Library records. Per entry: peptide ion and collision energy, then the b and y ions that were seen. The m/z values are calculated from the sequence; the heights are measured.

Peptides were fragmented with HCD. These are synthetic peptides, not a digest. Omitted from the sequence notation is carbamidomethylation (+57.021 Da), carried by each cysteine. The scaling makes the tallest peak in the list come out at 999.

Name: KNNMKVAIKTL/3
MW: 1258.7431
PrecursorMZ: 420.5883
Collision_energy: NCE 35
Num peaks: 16
132.102 500 y1
233.150 642 y2
243.145 143 b2
357.188 285 b3
358.200 143 b6++
361.245 999 y3
393.718 71 b7++
450.260 71 b8++
474.329 285 y4
488.229 428 b4
514.308 71 b9++
545.366 500 y5
616.324 428 b5
644.434 214 y6
786.429 71 b7
899.513 285 b8

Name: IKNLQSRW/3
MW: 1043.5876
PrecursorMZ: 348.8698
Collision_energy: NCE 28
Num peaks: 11
205.097 160 y1
242.186 100 b2
356.229 190 b3
361.198 50 y2
420.756 80 b7++
448.230 789 y3
466.259 999 y7++
469.313 40 b4
576.289 260 y4
689.373 230 y5
803.416 360 y6

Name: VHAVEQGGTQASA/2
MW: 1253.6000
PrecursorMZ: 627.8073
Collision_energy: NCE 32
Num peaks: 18
177.087 999 y2
237.135 719 b2
248.124 160 y3
308.172 559 b3
361.185 110 b7++
376.183 70 y4
389.696 130 b8++
407.240 420 b4
440.220 440 b9++
504.249 130 b10++
536.283 350 b5
539.767 400 b11++
664.341 480 b6
721.363 170 b7
778.384 450 b8
879.432 310 b9
1007.490 390 b10
1078.528 320 b11

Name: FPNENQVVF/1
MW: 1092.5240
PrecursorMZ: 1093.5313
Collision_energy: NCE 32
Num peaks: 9
166.086 70 y1
245.128 340 b2
359.171 330 b3
488.214 579 b4
602.257 889 b5
730.315 999 b6
829.384 649 b7
928.452 190 b8
946.463 90 y8